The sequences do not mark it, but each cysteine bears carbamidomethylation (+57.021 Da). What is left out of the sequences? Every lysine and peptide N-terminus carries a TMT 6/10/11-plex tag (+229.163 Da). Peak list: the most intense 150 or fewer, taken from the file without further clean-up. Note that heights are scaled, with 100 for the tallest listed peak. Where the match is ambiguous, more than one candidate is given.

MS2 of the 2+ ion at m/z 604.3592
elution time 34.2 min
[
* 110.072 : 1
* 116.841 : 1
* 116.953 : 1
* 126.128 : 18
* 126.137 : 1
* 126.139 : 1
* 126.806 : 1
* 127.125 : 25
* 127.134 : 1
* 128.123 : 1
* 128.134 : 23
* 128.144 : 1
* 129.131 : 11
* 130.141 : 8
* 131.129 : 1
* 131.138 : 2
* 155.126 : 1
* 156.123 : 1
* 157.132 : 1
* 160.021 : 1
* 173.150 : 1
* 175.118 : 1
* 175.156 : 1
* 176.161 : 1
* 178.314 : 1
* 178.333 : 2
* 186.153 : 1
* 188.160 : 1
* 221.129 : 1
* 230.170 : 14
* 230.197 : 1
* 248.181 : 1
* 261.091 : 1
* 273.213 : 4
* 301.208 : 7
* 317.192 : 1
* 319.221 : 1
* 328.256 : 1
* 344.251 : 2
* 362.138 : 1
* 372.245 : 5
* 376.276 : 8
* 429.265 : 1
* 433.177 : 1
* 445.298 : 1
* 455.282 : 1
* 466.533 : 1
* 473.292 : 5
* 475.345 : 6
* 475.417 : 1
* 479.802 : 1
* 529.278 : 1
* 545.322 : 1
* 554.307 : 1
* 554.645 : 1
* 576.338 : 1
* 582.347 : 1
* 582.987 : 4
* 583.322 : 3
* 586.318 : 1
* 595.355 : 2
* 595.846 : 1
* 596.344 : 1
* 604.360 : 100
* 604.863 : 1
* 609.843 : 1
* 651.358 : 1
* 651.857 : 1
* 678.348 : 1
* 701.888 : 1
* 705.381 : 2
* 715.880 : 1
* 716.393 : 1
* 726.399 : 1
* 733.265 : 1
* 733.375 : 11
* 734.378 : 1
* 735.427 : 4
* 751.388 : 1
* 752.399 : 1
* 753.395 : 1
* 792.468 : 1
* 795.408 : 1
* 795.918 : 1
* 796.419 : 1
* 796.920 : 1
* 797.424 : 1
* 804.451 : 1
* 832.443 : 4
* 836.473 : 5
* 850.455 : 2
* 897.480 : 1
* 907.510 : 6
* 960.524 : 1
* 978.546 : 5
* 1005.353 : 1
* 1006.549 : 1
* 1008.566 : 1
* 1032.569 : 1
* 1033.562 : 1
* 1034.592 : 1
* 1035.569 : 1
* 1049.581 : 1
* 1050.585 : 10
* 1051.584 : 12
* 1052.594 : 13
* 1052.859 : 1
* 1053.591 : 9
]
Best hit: AATMEVK (strong)
Calculated mass: 1206.7048 Da
Explained intensity: 75%
Bonds covered: 5 of 6
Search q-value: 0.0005
Observed mass: 1206.704 Da
Interpreted peaks: 126.128: tag reporter | 126.137: tag reporter | 127.125: tag reporter | 127.134: tag reporter | 128.123: tag reporter | 128.134: tag reporter | 129.131: tag reporter | 130.141: tag reporter | 131.138: tag reporter | 230.170: intact tag | 261.091: int. ME | 273.213: a1+ | 301.208: b1+ | 344.251: a2+ | 362.138: int. TME | 372.245: b2+ | 376.276: y1+ | 433.177: int. ATME | 445.298: a3+ | 455.282: b3-H2O+ | 473.292: b3+ | 475.345: y2+ | 586.318: b4-H2O+ | 595.355: parent-H2O++ | 595.846: parent-NH3++ | 596.344: parent-NH3++ isotope | 604.360: parent++ | 604.863: parent++ isotope | 705.381: a5+ | 733.375: b5+ | 734.378: b5+ isotope | 735.427: y4+ | 804.451: a6+ | 832.443: b6+ | 836.473: y5+ | 907.510: y6+

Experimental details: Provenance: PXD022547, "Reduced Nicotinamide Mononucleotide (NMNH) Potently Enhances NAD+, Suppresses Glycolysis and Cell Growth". Species sampled: Homo sapiens. The study tests whether reduced nicotinamide mononucleotide (NMNH) raises NAD+ and NADH more strongly than NMN and how it affects glycolysis, the TCA cycle and cell growth. Proteomics of human cultured cells treated with NMNH or control used TMT sixplex labelling, so each run holds a mix of conditions, apparently split into HPLC fractions. Sample details: material: cultured cells. Proteins were subjected to digestion with trypsin. Setup: Orbitrap Fusion Lumos, HCD.